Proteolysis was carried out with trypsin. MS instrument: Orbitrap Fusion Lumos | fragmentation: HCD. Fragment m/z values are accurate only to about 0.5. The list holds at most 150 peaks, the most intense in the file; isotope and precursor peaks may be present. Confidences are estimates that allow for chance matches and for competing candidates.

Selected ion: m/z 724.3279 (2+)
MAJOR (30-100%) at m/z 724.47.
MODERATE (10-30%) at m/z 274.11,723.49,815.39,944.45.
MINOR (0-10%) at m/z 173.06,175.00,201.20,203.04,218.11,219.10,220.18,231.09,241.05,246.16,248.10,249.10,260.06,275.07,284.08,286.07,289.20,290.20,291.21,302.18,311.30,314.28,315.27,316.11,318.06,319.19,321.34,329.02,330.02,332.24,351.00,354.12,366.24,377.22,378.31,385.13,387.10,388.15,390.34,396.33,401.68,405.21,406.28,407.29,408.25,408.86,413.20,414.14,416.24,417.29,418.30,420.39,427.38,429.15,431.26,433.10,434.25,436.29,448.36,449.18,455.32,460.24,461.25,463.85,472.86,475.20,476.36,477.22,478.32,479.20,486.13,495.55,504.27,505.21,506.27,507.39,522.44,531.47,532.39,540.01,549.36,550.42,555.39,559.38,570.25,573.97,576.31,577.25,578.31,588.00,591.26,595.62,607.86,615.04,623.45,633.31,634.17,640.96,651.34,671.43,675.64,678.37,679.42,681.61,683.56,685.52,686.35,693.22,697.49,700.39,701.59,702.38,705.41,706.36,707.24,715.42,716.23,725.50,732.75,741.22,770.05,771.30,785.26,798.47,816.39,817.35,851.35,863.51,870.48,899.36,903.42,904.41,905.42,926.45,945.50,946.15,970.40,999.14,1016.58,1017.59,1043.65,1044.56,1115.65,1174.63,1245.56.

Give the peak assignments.
203.04,b2
246.16,a3
274.11,b3
377.22,y3
387.10,b4-H2O
405.21,b4
408.25,y7^2
472.86,y8^2
476.36,a5
478.32,y4
479.20,y4 isotope
504.27,b5
522.44,y9^2
549.36,y5
550.42,y5 isotope
588.00,y10^2
623.45,y11^2
633.31,b6
634.17,b6 isotope
678.37,y6
679.42,y6 isotope
715.42,parent-H2O^2
798.47,y7-NH3
815.39,y7
816.39,y7 isotope
899.36,b8
926.45,y8-H2O
944.45,y8
945.50,y8 isotope
970.40,b9
1043.65,y9
1044.56,y9 isotope
1174.63,y10

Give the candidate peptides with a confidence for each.
SDAMVEHEATTTR - 99%

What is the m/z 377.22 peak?
m/z 377.22: y3, the last 3 residues (TTR), charge 1+.

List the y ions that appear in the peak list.
y3, y4, y5, y6, y7, y8, y9, y10 and y11.

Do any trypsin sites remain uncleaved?
No site was missed.